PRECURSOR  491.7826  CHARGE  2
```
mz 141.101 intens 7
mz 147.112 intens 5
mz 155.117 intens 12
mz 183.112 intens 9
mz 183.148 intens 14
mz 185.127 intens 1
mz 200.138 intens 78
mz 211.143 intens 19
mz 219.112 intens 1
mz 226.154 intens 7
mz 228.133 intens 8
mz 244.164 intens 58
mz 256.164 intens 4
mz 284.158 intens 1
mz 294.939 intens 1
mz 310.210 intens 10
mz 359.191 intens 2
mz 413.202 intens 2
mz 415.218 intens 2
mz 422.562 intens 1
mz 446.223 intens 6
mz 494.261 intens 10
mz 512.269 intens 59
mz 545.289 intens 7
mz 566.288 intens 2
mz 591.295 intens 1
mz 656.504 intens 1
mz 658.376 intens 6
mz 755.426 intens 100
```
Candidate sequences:
1. LNPDVLSPK - about even, 40%
2. none of these - about even, 60%
Explained peaks: y1 at 147.11, y2 at 244.16, y6 at 658.38, y7 at 755.43, b2 at 228.13, y2-H2O at 226.15, a2 at 200.14, internal DVLS at 415.22, internal PDVLS at 512.27

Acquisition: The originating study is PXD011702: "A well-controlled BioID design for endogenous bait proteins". Origin (species): Homo sapiens. Experimental condition: strain: HCT116; material: cells; treatment: doxorubicin and biotin; dose: doxorubicin 1 µM; biotin 50 µM; time: 24 h; medium: McCoy's 5A with dialyzed FBS; extract: streptavidin enrichment of biotinylated proteins. Enzyme used for proteolysis: trypsin. Instrument used: Q Exactive. Fragment m/z values are singly charged equivalents where a charge could be assigned, and as recorded otherwise.